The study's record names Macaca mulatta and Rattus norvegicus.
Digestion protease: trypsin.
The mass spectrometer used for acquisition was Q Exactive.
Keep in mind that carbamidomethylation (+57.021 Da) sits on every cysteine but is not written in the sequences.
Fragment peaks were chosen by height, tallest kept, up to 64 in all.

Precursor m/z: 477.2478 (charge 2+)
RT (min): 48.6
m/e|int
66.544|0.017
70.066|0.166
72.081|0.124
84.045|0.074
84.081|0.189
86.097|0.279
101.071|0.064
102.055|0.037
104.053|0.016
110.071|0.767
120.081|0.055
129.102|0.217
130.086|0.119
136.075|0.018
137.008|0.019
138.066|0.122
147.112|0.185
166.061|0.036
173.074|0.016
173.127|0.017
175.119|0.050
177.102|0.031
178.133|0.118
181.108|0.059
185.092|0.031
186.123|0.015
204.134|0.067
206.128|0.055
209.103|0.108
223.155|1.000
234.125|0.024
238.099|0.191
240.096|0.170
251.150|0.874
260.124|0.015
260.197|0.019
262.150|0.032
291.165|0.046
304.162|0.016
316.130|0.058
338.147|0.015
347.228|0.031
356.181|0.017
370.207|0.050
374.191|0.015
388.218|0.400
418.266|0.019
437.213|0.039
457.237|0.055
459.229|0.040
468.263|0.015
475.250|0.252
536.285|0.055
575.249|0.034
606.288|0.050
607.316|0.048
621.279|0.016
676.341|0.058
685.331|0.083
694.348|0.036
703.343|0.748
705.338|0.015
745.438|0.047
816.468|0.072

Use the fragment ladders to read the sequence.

A neutral mass of 952.481 Da follows from the precursor at m/z 477.2478 with charge 2+.

y series, read from the C-terminus, beginning at water plus a proton (19.018):
y1 147.112: +128.094 = K
y2 204.134: +57.022 = G
y3 291.165: +87.031 = S
y4 388.218: +97.053 = P
y5 475.250: +87.032 = S
y6 606.288: +131.038 = M
y7 703.343: +97.055 = P
From: last y ion; to: whole peptide (MH+); difference: 250.15 = a gap that fits H + L/I (order open)

From these steps alone: {250.15}PMSPSGK.

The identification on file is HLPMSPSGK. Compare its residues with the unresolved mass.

- HL: calculated 250.143, observed 250.15
Total: 952.480 Da calculated, 952.481 Da from the precursor.

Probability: 0.99
Peaks accounted for: 223.155 a(2); 251.150 b(2); 110.071 Imm-H; 703.343 y(7); 388.218 y(4); 86.097 Imm-L/I; 475.250 y(5); 129.102 y(1)-H2O; 84.081 Imm-K-NH3; 147.112 y(1); 70.066 Imm-P; 130.086 y(1)-NH3; 685.331 y(7)-H2O; 204.134 y(2); 316.130 int. PMS; 457.237 y(5)-H2O; 606.288 y(6); 370.207 y(4)-H2O; 291.165 y(3); 185.092 int. SP; 104.053 Imm-M; 186.123 y(2)-H2O